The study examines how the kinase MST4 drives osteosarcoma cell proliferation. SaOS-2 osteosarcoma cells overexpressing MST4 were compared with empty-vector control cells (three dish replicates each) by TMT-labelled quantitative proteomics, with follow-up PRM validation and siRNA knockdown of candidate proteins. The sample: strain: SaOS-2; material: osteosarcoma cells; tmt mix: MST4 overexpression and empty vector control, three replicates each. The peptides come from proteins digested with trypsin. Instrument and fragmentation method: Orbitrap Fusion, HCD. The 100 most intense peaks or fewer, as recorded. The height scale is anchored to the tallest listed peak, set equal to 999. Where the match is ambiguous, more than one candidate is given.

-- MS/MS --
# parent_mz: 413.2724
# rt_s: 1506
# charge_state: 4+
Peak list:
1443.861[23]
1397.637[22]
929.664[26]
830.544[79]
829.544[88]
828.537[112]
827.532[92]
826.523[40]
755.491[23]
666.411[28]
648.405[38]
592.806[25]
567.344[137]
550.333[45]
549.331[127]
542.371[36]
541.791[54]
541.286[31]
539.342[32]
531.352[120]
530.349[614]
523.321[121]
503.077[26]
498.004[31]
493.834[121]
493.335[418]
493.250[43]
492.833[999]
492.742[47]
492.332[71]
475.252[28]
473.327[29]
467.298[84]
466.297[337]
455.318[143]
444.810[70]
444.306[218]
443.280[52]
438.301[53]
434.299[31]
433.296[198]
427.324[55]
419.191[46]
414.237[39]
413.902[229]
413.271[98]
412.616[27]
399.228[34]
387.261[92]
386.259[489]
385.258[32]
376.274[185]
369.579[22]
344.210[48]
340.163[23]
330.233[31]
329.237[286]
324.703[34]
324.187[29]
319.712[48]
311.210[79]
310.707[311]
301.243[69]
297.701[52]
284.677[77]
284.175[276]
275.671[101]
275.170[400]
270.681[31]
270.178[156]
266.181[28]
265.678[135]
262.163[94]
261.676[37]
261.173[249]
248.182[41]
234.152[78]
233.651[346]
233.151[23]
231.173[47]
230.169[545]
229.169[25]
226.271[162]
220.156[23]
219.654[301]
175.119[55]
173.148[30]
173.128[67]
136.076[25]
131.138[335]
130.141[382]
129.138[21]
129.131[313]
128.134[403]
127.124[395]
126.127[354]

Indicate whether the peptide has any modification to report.
Yes, modified as follows: a TMT 6/10/11-plex tag on the N-terminus, a TMT 6/10/11-plex tag on K6 and a TMT 6/10/11-plex tag on K9.

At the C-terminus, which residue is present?
K = lysine.

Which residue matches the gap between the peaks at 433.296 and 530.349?
The observed gap, 97.053, agrees with the residue mass of proline (P), 97.053.

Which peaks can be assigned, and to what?
376.274: y1 +K(+229.16), 433.296: y2 +G, 530.349: y3 +P, 265.678: y3 2+, 444.306: y4 2+ +K(+229.16), 492.833: y5 2+ +P, 542.371: y6 2+ +V, 329.237: b1 +(+229.16)-V, 466.297: b2 +H, 233.651: b2 2+, 567.344: b3 +T, 284.175: b3 2+, 666.411: b4 +V, 549.331: b3-H2O, 275.170: b3-H2O 2+, 648.405: b4-H2O, 324.703: b4-H2O 2+, 301.243: a1, 438.301: a2, 413.271: precursor 4+, 427.324: internal PK(+229.16)-CO, 455.318: internal PK(+229.16), 230.169: cleaved tag, 126.127: tag reporter, 127.124: tag reporter, 128.134: tag reporter, 129.131: tag reporter, 129.138: tag reporter, 130.141: tag reporter, 131.138: tag reporter, 231.173: cleaved tag isotope, 234.152: b2 2+ isotope, 266.181: y3 2+ isotope, 275.671: b3-H2O 2+ isotope, 284.677: b3 2+ isotope, 434.299: y2 isotope, 444.810: y4 2+ isotope, 467.298: b2 isotope, 493.335: y5 2+ isotope, 493.834: y5 2+ 2nd isotope, 531.352: y3 isotope, 550.333: b3-H2O isotope

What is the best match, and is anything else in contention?
(+229.16)-VHTVPK(+229.16)PGK(+229.16)
ID confidence: confident, 99%

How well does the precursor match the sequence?
Using the theoretical m/z of 413.2722, one obtains an error of +0.5 ppm.

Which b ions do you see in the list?
b1, b2, b3 and b4.

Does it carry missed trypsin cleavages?
None present.